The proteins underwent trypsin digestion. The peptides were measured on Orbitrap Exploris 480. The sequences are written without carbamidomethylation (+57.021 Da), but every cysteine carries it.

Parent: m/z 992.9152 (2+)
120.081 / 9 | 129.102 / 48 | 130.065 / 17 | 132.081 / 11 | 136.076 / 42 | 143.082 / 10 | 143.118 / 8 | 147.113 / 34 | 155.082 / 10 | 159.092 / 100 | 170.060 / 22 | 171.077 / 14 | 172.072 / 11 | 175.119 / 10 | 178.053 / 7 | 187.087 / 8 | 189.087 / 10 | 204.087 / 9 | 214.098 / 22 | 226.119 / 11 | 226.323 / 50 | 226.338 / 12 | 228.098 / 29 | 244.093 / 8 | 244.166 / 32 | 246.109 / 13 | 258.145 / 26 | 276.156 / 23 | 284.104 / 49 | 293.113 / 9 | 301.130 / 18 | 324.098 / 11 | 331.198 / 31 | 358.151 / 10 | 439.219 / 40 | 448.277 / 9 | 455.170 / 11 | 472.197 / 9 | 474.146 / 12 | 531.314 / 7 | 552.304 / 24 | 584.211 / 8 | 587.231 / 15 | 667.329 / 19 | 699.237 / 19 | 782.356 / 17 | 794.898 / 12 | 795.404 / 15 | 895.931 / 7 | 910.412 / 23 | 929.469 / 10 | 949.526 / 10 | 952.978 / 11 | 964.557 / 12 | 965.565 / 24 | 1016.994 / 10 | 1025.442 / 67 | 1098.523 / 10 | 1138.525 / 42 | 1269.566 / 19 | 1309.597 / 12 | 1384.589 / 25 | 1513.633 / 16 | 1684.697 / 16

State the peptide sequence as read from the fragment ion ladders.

The precursor at m/z 992.9152, charge 2+, has a neutral mass of 1983.816 Da.

The y series is read from the C-terminus and starts from water plus a proton (19.018):
y1 147.113: +128.095 = K
y2 276.156: +129.043 = E
y3 439.219: +163.063 = Y
y4 552.304: +113.085 = L/I
y5 667.329: +115.025 = D
y6 782.356: +115.027 = D
y7 910.412: +128.056 = Q
y8 1025.442: +115.030 = D
y9 1138.525: +113.083 = L/I
y10 1269.566: +131.041 = M
y11 1384.589: +115.023 = D
y12 1513.633: +129.044 = E
y14 1684.697: +171.064 = a gap that could be G + N
Gap from the last y ion to MH+: 300.13 = a gap that could be H + Y, or N + W

b series read N-terminus first; origin at a proton (1.007):
b2 301.130: +300.123 = a gap that could be H + Y, or N + W
b3 358.151: +57.021 = G
b4 472.197: +114.046 = N

Combined: <300.123>GNEDMLDQDDLYEK. These steps give only the mass of each gap. Leu and Ile weigh the same, so both are written L.

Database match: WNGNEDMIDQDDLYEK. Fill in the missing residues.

- WN: calculated 300.122, observed 300.123
Total: 1983.816 Da calculated, 1983.816 Da from the precursor.

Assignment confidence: 0.99
Fragment assignments:
147.113  y1+
276.156  y2+
439.219  y3+
552.304  y4+
667.329  y5+
782.356  y6+
910.412  y7+
1025.442  y8+
1138.525  y9+
1269.566  y10+
1384.589  y11+
1513.633  y12+
1684.697  y14+
301.130  b2+
358.151  b3+
472.197  b4+
129.102  y1-H2O+
258.145  y2-H2O+
284.104  b2-NH3+
455.170  b4-NH3+
584.211  b5-NH3+
699.237  b6-NH3+
172.072  internal NG
244.093  internal NE
293.113  internal YE
474.146  internal DQDD
136.076  Imm-Y
159.092  Imm-W